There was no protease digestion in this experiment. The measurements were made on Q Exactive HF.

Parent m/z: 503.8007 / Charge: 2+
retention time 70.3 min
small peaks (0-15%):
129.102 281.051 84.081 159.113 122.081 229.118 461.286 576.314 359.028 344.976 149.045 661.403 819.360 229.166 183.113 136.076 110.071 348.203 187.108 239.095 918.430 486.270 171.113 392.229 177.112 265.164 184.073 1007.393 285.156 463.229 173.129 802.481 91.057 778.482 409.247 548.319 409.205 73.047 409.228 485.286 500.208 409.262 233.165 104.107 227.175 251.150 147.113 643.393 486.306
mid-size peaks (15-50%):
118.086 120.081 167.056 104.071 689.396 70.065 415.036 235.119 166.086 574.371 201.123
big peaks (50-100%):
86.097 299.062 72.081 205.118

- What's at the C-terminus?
  Valine, V.

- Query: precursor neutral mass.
  1005.587 Da, from (m/z − 1.00728) × 2.

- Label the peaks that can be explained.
  86.10: imm. L/I | 72.08: imm. V | 205.12: y2 | 118.09: y1 | 689.40: b6 | 70.07: imm. P | 235.12: PH internal | 574.37: PHLLL internal | 201.12: a2 | 229.12: b2 | 461.29: PHLL internal | 576.31: b5 | 661.40: a6 | 110.07: imm. H | 348.20: PHL internal | 187.11: y2-H2O | 463.23: b4 | 802.48: b7 | 778.48: y7 | 548.32: a5 | 227.18: LL internal | 251.15: HL internal

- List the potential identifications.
  IDPHLLLSV
Confidence: 0.98
Runners-up: -